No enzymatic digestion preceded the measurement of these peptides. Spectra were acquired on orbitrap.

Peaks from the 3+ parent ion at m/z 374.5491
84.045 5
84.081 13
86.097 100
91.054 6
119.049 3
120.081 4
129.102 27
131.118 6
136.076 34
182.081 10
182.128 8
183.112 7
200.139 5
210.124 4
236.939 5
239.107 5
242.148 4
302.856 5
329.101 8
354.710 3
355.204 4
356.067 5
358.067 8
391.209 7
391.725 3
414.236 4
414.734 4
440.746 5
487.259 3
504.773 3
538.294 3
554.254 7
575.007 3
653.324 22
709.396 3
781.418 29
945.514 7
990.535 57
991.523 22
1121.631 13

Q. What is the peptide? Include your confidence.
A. IQVKVRDTY
Chance of being right: 99%

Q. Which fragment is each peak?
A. 84.045 Q-NH3 immonium, 84.081 K-NH3 immonium, 86.097 L/I immonium, 136.076 Y immonium, 182.081 y1, 242.148 b2, 391.209 y6 2+, 440.746 y7 2+, 504.773 y8 2+, 554.254 y4, 653.324 y5, 781.418 y6, 990.535 y8-H2O, 991.523 y8-NH3, 1121.631 precursor

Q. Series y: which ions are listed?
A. y1, y4, y5, y6, y7 and y8.

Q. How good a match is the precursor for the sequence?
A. The calculated value is m/z 374.5486, and the resulting error is +1.3 ppm.

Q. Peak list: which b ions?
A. b2.

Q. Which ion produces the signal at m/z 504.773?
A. What appears at m/z 504.773 is y8 2+, namely the last 8 residues (QVKVRDTY), charge 2+.